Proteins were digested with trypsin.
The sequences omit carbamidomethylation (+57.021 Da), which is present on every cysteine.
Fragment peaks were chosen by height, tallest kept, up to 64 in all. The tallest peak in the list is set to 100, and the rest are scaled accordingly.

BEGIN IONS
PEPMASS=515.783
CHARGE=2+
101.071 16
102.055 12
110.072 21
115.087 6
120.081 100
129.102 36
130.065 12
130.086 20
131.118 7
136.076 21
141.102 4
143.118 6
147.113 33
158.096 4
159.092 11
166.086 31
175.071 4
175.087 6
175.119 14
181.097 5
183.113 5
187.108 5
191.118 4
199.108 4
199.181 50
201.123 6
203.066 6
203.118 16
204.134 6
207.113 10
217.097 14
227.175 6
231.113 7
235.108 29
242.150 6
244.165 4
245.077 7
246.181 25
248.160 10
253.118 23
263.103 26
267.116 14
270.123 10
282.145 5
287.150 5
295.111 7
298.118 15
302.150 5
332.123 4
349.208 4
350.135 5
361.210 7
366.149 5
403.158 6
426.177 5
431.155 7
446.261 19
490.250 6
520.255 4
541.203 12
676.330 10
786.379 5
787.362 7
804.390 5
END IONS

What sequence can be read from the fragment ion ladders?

Precursor m/z = 515.783, charge = 2+, neutral mass = 1029.551 Da.

y series, read from the C-terminus, beginning at water plus a proton (19.018):
y1 147.113: +128.095 = K
y2 246.181: +99.068 = V
y3 361.210: +115.029 = D
y4 490.250: +129.040 = perhaps E
y5 676.330: +186.080 = W
y6 804.390: +128.060 = Q
Delta mass, final y ion to intact peptide (MH+): 226.17 = perhaps L/I + L/I

From these steps alone: (226.17 Da)QW(129.040 Da)DVK.

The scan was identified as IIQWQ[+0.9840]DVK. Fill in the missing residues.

Gap 226.17 -> II (226.168)
Gap 129.040 -> Q[+0.9840] (129.043)
Total: 1029.549 Da calculated, 1029.551 Da from the precursor.

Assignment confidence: secure
Explained peaks:
| m/z | ion |
|---|---|
| 101.071 | Q immonium |
| 129.102 | y1-H2O |
| 130.086 | y1-NH3 |
| 147.113 | y1 |
| 159.092 | W immonium |
| 199.181 | a2 |
| 227.175 | b2 |
| 246.181 | y2 |
| 361.210 | y3 |
| 431.155 | internal-WQ[+0.9840]D |
| 490.250 | y4 |
| 676.330 | y5 |
| 786.379 | y6-H2O |
| 787.362 | y6-NH3 |
| 804.390 | y6 |